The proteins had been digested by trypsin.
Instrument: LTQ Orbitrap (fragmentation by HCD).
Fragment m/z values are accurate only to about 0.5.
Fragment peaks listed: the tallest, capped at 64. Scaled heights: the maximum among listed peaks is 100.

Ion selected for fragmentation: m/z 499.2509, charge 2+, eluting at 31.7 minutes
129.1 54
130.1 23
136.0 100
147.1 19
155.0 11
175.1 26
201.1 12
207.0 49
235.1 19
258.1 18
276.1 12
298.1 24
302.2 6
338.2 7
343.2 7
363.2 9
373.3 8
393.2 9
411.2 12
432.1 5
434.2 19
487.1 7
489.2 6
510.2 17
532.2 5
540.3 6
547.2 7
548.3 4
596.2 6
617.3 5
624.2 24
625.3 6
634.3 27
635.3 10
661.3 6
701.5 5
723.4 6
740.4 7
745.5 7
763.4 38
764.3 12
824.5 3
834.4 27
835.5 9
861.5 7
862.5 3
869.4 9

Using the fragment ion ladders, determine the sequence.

The neutral mass of the precursor (m/z 499.2509, 2+) is 996.487 Da.

y series, reading in from the C-terminus, initial value water plus a proton (19.018):
y1 175.1: +156.1 = R
y2 276.1: +101.0 = T
y3 363.2: +87.1 = S
y4 434.2: +71.0 = A
y5 547.2: +113.0 = L/I
y6 634.3: +87.1 = S
y7 763.4: +129.1 = E
y8 834.4: +71.0 = A
What is left from the last y ion to MH+: 163.1 = Y

b-ion series, N-terminus onward, starting at 1.007 (a proton):
b2 235.1: +234.1 = a gap that could be A + Y, or F + S, or H + P, or M(+15.99) + S
b ion 635.3: +400.2 = a gap that this step does not resolve
The gap from the last b ion to the whole peptide (MH+, less water) is 344.2, which corresponds to a gap that this step does not resolve

Peptide matched to the spectrum: YAESLASTR, computed mass 996.488 Da. The mass differences alone cannot distinguish L from I.

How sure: 0.99
Assignments: 207.0 -> a2 | 763.4 -> y7 | 634.3 -> y6 | 834.4 -> y8 | 175.1 -> y1 | 235.1 -> b2 | 434.2 -> y4 | 258.1 -> y2-H2O | 276.1 -> y2 | 764.3 -> y7 M+1 | 635.3 -> b6 | 363.2 -> y3 | 835.5 -> y8 M+1 | 745.5 -> y7-H2O | 547.2 -> y5